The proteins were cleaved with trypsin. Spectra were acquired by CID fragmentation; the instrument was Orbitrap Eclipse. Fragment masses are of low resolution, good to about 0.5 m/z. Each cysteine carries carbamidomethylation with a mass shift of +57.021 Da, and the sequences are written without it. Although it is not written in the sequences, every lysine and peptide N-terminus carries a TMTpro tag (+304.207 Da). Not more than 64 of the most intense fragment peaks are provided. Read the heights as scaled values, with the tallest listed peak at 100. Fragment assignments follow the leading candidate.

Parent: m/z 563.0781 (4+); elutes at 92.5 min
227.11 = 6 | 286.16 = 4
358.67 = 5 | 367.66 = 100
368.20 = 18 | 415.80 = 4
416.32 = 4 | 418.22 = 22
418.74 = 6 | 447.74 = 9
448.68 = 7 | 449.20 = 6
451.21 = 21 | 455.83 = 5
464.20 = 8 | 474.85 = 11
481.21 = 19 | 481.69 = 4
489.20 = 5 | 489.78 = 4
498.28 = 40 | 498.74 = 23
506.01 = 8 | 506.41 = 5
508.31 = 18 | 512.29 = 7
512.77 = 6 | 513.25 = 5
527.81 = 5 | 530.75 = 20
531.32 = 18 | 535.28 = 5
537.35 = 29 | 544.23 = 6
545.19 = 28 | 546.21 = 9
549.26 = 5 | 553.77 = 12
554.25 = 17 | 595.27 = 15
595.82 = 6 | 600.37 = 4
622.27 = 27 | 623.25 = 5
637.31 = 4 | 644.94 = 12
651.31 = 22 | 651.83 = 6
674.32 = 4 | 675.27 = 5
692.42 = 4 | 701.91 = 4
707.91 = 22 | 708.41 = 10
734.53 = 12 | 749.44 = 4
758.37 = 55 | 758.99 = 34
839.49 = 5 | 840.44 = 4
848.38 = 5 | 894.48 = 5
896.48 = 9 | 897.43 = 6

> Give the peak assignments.
451.21 = y1 +K, 508.31 = y2 +G, 637.31 = y3 +E, 734.53 = y4 +P, 367.66 = y4(2+), 418.22 = y5(2+) +T, 474.85 = y6(2+) +L, 644.94 = y9(2+) +VQL, 622.27 = b3 +STE, 848.38 = b5 +PE, 530.75 = b7(2+) +LV, 651.31 = b9(2+) +QL, 707.91 = b10(2+) +L, 758.37 = b11(2+) +T, 595.27 = y8(2+) or b8(2+), 623.25 = b3 M+1

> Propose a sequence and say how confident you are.
STEPELVQLLTPEGK
Match confidence: 99%

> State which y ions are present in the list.
y1, y2, y3, y4, y5, y6 and y9.

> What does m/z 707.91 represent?
That peak, m/z 707.91, is b10(2+): the first 10 residues (STEPELVQLL), charge 2+.

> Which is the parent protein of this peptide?
Pyruvate dehydrogenase E1 component alpha subunit (KY5_4133, A0A291QBR9), residues 32 to 46.

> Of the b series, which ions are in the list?
b3, b5, b7, b9, b10 and b11.